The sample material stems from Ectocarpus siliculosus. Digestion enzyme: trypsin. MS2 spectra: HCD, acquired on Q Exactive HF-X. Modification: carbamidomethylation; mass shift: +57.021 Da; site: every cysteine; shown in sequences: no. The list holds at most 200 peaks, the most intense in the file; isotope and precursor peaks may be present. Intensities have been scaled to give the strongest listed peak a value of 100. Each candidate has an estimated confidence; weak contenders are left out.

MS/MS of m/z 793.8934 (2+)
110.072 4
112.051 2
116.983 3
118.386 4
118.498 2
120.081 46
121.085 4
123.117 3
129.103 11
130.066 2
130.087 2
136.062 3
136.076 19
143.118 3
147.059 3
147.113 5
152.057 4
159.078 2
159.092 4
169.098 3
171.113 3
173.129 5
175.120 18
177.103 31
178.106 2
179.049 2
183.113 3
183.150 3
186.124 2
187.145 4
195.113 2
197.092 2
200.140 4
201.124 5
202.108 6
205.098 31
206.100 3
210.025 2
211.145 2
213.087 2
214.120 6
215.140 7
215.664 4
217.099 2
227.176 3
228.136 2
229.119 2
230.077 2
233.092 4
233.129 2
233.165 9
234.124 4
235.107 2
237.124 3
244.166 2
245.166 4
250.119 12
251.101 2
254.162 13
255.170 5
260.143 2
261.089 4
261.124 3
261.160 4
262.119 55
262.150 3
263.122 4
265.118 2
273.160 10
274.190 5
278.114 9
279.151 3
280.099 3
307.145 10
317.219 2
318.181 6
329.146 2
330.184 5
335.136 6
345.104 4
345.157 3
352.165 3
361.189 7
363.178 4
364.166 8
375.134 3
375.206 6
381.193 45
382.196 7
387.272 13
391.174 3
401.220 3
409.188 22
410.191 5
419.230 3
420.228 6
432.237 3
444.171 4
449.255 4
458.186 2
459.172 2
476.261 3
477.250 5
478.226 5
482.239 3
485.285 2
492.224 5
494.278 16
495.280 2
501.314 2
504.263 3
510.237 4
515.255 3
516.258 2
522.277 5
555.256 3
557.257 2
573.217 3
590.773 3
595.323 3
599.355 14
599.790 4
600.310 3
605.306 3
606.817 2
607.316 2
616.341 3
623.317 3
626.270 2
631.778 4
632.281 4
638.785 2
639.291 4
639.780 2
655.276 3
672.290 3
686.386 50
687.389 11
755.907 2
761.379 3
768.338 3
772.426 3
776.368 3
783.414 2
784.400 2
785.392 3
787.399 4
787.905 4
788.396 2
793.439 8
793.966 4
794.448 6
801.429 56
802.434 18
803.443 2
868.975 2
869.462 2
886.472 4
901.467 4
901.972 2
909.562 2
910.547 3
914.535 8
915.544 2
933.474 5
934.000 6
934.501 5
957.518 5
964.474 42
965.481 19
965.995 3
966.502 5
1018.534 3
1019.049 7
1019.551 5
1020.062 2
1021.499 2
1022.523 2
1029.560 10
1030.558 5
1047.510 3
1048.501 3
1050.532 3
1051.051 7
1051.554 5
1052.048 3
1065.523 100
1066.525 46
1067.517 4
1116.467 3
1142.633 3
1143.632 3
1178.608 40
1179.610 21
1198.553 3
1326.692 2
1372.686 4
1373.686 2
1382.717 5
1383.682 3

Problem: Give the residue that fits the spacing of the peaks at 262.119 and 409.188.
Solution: The spacing of 147.069 matches phenylalanine (F), whose residue mass is 147.068.

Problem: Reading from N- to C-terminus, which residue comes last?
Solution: That is arginine (R).

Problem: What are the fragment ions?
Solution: imm(F) at 120.08; imm(F) iso1 at 121.09; imm(Y) at 136.08; y1 at 175.12; a2 at 177.10; a2 iso1 at 178.11; IT-CO internal at 187.15; DI-CO internal at 201.12; b2 at 205.10; b2 iso1 at 206.10; PD internal at 213.09; IT internal at 215.14; DI internal at 229.12; FI-CO internal at 233.17; a3 at 234.12; TY-CO internal at 237.12; FI internal at 261.16; b3 at 262.12; b3 iso1 at 263.12; TY internal at 265.12; y2 at 274.19; GFI internal at 318.18; FGF internal at 352.17; a4 at 381.19; a4 iso1 at 382.20; y3 at 387.27; b4-H2O at 391.17; b4 at 409.19; b4 iso1 at 410.19; GFIT internal at 419.23; a5 at 494.28; a5 iso1 at 495.28; b5-H2O at 504.26; b5 at 522.28; a6 at 595.32; y5 at 599.36; b6-H2O at 605.31; b6 at 623.32; y6 at 686.39; y6 iso1 at 687.39; precursor-NH3++ at 785.39; y8 at 964.47; y8 iso1 at 965.48; y9-H2O at 1047.51; y9 at 1065.52; y9 iso1 at 1066.53; y10 at 1178.61; y10 iso1 at 1179.61

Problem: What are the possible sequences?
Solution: GFGFITYDSPDIVR
Estimated confidence: 99%
Other candidates: none
Likely interfering peptide: VNDDLDIPLLSESR/2 at m/z 793.41, with b2 at 214.12; y2 at 262.15; b3 at 329.15; b4 at 444.17; y4 at 478.23; b5 at 557.26; b6 at 672.29; y8 at 914.54; y9 at 1029.56